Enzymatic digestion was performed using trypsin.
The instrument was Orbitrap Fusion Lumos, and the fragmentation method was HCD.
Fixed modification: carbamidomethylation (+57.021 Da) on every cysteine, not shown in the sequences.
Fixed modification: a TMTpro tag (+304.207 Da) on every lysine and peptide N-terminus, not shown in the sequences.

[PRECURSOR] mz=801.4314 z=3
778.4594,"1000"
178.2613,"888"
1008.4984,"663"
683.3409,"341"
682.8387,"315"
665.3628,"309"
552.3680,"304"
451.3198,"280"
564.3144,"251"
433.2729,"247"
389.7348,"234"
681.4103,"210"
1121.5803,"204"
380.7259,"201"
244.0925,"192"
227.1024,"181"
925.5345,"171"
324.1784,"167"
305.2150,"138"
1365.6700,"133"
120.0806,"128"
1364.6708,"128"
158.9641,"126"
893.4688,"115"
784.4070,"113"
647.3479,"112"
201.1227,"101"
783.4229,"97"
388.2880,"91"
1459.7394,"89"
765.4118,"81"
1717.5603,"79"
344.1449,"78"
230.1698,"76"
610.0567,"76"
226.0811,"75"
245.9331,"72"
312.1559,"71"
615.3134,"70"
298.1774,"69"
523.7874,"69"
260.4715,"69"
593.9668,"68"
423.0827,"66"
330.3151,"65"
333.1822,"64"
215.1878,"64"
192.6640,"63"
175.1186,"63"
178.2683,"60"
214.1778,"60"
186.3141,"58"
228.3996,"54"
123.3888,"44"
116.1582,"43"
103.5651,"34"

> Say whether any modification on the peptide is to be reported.
No modification to report.

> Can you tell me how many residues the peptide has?
15 residues long.

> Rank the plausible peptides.
QMTIDDLNEIFPETK, almost certain, 99%

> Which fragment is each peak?
1008.50 is b6; 665.36 is b3; 552.37 is y2; 451.32 is y1; 564.31 is b2; 433.27 is b1; 389.73 is y4^2; 681.41 is y3; 1121.58 is b7; 380.73 is y4-H2O^2; 244.09 is int(NE); 227.10 is int(PE); 925.53 is y5; 305.22 is intact tag; 1365.67 is b9+i; 120.08 is immonium F; 1364.67 is b9; 893.47 is b5; 647.35 is b3-H2O; 1459.74 is b10-H2O; 344.14 is int(IDD); 226.08 is int(NE-H2O)

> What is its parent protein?
ATP synthase peripheral stalk subunit d, mitochondrial (Atp5pd, Q9DCX2), residues 130 to 144.

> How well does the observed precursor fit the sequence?
theoretical_mz=801.4305; error=+1.1 ppm.